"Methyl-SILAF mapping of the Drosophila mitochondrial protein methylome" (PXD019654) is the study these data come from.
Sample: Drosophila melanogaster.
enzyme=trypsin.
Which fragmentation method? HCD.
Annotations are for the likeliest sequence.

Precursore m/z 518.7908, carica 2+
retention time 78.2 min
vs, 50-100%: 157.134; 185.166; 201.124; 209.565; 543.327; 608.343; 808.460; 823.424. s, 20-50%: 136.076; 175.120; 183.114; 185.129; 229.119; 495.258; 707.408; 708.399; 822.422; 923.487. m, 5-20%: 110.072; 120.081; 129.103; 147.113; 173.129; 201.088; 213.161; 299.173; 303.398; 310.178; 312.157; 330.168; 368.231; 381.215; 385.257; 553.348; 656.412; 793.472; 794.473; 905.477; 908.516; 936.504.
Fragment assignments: {"y(1)": 147.113, "y(2)": 310.178, "y(3)": 381.215, "y(4)": 495.258, "y(5)": 608.343, "y(6)": 707.408, "y(7)": 808.460, "y(8)": 923.487, "b(2)": 229.119, "b(3)": 330.168, "y(1)-H2O": 129.103, "y(8)-H2O": 905.477, "b(3)-H2O": 312.157, "a(2)": 201.124, "INA internal": 299.173, "Y immonium": 136.076}
Best match: LDTVINAYK
Confidence in the match: 99%
Chemical formula: C47H77N11O15 | Monoisotopic mass: 1035.5601 Da | Mass error: +6.7 ppm | Matched intensity: 43% | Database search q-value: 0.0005 | Measured neutral mass: 1035.567 Da | Residues the ladder does not order: none